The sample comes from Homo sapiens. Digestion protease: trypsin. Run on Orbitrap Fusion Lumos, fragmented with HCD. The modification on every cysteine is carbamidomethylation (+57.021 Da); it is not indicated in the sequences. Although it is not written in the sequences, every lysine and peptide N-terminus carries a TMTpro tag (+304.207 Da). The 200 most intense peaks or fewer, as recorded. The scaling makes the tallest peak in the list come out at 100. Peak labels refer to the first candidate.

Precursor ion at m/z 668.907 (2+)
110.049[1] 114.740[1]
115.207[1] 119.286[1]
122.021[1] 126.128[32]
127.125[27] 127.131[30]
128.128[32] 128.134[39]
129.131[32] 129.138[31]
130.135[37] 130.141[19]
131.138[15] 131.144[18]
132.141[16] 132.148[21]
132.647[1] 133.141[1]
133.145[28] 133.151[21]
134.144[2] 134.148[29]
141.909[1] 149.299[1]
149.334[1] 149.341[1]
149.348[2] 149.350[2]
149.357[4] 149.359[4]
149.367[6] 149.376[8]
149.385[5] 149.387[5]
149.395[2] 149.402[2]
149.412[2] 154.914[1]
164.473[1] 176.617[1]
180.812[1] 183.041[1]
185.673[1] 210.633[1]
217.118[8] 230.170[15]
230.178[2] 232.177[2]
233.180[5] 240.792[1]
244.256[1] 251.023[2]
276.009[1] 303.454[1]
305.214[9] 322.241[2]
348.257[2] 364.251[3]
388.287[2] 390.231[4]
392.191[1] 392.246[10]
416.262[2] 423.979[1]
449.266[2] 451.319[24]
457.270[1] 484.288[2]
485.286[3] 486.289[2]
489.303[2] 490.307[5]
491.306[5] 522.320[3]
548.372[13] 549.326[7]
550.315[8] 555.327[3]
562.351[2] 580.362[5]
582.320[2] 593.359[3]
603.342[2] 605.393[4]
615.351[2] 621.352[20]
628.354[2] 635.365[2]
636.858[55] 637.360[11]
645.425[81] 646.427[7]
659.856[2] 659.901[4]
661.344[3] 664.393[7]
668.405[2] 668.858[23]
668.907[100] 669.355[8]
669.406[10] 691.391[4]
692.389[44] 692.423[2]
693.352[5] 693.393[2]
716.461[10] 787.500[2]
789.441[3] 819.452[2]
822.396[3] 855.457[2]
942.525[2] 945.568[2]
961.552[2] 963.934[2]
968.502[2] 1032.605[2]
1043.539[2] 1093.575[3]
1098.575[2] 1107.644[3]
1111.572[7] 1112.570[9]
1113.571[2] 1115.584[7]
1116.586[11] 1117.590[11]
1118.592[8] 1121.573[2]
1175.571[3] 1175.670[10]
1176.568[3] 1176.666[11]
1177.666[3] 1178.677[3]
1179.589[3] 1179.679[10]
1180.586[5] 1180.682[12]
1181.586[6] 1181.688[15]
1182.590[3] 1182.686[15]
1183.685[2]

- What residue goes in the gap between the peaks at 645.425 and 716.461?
  Difference 71.036, in line with alanine (A) (residue mass 71.037).

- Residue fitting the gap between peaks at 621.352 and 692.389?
  Delta = 71.037; match: alanine (A) (residue mass 71.037).

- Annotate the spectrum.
  y1 (451.319) | y2 (548.372) | y3 (645.425) | y4 (716.461) | y5 (787.500) | y7 (945.568) | b1 (392.246) | b2 (449.266) | b3 (550.315) | b4 (621.352) | b5 (692.389) | b6 (789.441) | b4-H2O (603.342) | a1 (364.251) | a3 (522.320) | a4 (593.359) | a5 (664.393) | prec-H2O^2 (659.901) | prec^2 (668.907) | intact tag (305.214) | reporter (126.128) | reporter (127.125) | reporter (127.131) | reporter (128.128) | reporter (128.134) | reporter (129.131) | reporter (129.138) | reporter (130.135) | reporter (130.141) | reporter (131.138) | reporter (131.144) | reporter (132.141) | reporter (132.148) | reporter (133.141) | reporter (133.145) | reporter (133.151) | reporter (134.144) | reporter (134.148) | y3 M+1 (646.427) | prec^2 M+1 (669.406) | b5 M+1 (693.393)

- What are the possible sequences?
  SGTAAPPK
How sure: 0.99